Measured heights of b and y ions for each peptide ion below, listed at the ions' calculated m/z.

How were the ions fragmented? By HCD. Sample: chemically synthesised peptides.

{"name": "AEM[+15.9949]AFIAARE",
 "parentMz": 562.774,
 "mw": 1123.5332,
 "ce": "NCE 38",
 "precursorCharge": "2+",
 "mz": [148.060,201.087,304.162,348.122,375.199,419.159,446.236,559.320,706.388,777.425,924.461],
 "intensity": [56,44,9,42,19,12,89,100,85,87,10],
 "ann": ["y1","b2","y2","b3","y3","b4","y4","y5","y6","y7","y8"]}

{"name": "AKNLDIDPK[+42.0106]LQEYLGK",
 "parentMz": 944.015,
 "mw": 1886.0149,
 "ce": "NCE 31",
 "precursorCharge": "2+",
 "mz": [147.113,200.139,204.134,314.182,317.218,427.266,480.282,542.293,559.316,609.324,639.856,655.377,704.378,737.383,770.404,850.467,908.496,1020.572,1037.563,1117.625,1150.647,1232.652,1278.705,1345.736,1407.748,1460.763,1570.811,1573.847,1687.890],
 "intensity": [6,38,22,18,16,13,16,24,2,14,1,14,7,18,34,15,4,4,6,100,8,34,2,17,2,21,2,10,7],
 "ann": ["y1","b2","y2","b3","y3","b4","y4","b5","y9++","y5","b11++","b6","b12++","y6","b7","y7","y15++","y8","b9","y9","b10","y10","b11","y11","b12","y12","b13","y13","y14"]}

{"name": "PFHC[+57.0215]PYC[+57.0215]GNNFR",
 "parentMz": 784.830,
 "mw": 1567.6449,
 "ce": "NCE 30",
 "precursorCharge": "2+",
 "mz": [175.119,382.187,514.224,542.218,594.240,607.295,662.769,736.303,767.325,930.389,1027.441,1187.472,1324.531],
 "intensity": [2,19,6,10,7,2,30,3,7,3,100,48,4],
 "ann": ["y1","b3","y8++","b4","y9++","y5","y10++","y11++","y6","y7","y8","y9","y10"]}

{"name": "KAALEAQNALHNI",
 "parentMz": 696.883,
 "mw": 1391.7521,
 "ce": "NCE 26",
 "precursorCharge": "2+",
 "mz": [200.139,246.145,271.176,383.204,384.261,405.217,413.725,449.243,496.288,513.303,567.325,574.315,584.340,631.336,632.836,681.368,712.399,809.426,826.442,880.464,897.479,1009.506,1010.563,1122.590,1147.622,1193.627,1264.664],
 "intensity": [12,12,9,60,19,1,3,4,13,16,7,87,9,100,2,14,8,11,6,30,16,21,56,12,9,16,13],
 "ann": ["b2","y2","b3","y3","b4","y7++","b8++","b9++","y4","b5","y5","b11++","b6","b12++","y12++","y6","b7","y7","b8","y8","b9","y9","b10","y10","b11","y11","y12"]}

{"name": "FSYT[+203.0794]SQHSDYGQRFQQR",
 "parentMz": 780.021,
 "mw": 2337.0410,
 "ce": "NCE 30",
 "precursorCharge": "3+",
 "mz": [175.119,235.108,541.778,599.292,642.808,702.298,711.337,775.366,818.882,970.946,1052.478,1054.448,1082.549],
 "intensity": [33,14,100,10,34,45,75,38,100,14,10,32,91],
 "ann": ["y1","b2","y8++","y9++","y10++","b4","y11++","y12++","y13++","y14++","y15++","b7","y8"]}

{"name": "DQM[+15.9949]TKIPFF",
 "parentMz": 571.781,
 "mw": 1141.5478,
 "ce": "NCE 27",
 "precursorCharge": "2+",
 "mz": [166.086,244.093,313.155,367.181,391.128,410.207,415.707,450.238,489.242,492.176,514.268,523.292,620.271,651.386,733.355,752.434,830.408,899.470,977.476],
 "intensity": [60,41,20,2,15,100,28,2,9,9,4,9,12,7,71,15,4,24,22],
 "ann": ["y1","b2","y2","b6++","b3","y3","b7++","y7++","b8++","b4","y8++","y4","b5","y5","b6","y6","b7","y7","b8"]}

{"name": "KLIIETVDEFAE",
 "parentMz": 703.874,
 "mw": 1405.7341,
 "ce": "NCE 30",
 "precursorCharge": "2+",
 "mz": [148.060,219.098,242.186,355.270,366.166,456.774,468.354,521.295,597.397,630.348,698.445,797.513,912.540,1041.583,1188.651,1259.688],
 "intensity": [100,49,4,12,6,2,13,5,8,2,6,10,17,56,20,7],
 "ann": ["y1","y2","b2","b3","y3","b8++","b4","b9++","b5","b11++","b6","b7","b8","b9","b10","b11"]}

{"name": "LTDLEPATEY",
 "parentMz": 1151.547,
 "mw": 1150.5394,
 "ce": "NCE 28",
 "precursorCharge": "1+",
 "mz": [215.139,311.124,330.166,412.171,443.250,483.209,572.293,580.261,669.345,709.304,740.383,841.430,970.473],
 "intensity": [1,1,10,8,4,2,11,100,1,3,4,4,3],
 "ann": ["b2","y2","b3","y3","b4","y4","b5","y5","b6","y6","b7","b8","b9"]}

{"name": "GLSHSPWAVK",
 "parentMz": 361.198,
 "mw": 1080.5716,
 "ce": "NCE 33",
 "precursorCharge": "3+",
 "mz": [147.113,159.113,171.113,246.181,252.152,317.218,412.724,456.240,482.236,503.298,579.289,600.350,687.382],
 "intensity": [100,4,18,28,4,39,11,13,5,14,5,21,33],
 "ann": ["y1","y3++","b2","y2","y4++","y3","y7++","y8++","b5","y4","b6","y5","y6"]}

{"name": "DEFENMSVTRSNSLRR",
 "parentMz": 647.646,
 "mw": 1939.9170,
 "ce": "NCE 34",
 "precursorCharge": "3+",
 "mz": [175.119,245.077,366.709,392.145,444.760,495.284,521.188,544.818,588.334,653.854,710.875,775.397,848.931,883.910,913.452],
 "intensity": [96,100,2,16,3,9,6,9,34,32,67,58,45,3,2],
 "ann": ["y1","b2","y6++","b3","y7++","y8++","b4","y9++","y10++","y11++","y12++","y13++","y14++","b15++","y15++"]}

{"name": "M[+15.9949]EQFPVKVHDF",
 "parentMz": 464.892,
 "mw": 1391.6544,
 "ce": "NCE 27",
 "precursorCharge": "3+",
 "mz": [166.086,277.085,281.113,323.171,372.706,405.144,418.172,421.232,494.766,517.241,552.212,556.781,558.795,623.317,645.336,649.265,744.404,841.457,975.497,988.525],
 "intensity": [53,12,48,9,6,19,29,100,57,28,23,5,22,36,61,3,16,49,7,7],
 "ann": ["y1","b2","y2","y5++","y6++","b3","y3","y7++","y8++","y4","b4","b9++","y9++","y10++","y5","b5","y6","y7","b8","y8"]}